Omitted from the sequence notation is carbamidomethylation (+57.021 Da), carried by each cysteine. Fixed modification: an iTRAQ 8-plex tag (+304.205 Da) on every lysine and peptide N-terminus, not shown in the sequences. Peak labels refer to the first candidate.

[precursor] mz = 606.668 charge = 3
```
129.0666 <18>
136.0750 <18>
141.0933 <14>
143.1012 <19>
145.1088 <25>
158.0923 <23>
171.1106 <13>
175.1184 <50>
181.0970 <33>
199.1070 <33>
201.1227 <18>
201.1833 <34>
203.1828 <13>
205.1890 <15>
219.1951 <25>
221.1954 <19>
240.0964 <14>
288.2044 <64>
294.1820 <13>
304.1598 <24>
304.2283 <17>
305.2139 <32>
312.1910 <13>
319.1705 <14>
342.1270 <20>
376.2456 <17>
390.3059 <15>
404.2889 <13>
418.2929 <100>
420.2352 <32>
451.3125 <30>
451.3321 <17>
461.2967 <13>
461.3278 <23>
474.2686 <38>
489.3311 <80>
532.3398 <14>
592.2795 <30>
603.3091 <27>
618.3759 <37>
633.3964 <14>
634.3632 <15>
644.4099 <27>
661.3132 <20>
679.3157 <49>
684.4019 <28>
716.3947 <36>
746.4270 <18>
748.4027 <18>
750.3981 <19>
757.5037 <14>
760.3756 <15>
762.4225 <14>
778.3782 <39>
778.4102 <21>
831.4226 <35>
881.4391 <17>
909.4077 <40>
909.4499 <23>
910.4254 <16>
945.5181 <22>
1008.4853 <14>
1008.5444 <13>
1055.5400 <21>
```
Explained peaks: y1-NH3 = 158.0923, y1 = 175.1184, y2 = 288.2044, tag ion = 305.2139, a1 = 390.3059, b1 = 418.2929, y4 = 474.2686, b2 = 489.3311, y5 = 603.3091, b3 = 618.3759, y6 = 716.3947, b4 = 746.4270, y7 = 831.4226, y9-NH3 = 1055.5400
ID: LAEQQLDLEGELR
Reliability: near certain
Formula: C71[13C]7H132N21[15N]O27 | Calculated mass: 1816.9837 Da | Matched intensity: 36% | Taxon: Felis catus

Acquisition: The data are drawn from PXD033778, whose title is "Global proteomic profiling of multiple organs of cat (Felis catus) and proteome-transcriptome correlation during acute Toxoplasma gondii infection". Taxonomy: Felis catus. Cats were orally infected with Toxoplasma gondii PRU cysts or given PBS, and six organs were harvested on day 7 post-infection. iTRAQ 8-plex proteomics compared infected and control cats in each organ. The sample: time: 7 days post-infection. Enzymatic digestion was performed using trypsin. What were the spectra measured on? TripleTOF 5600.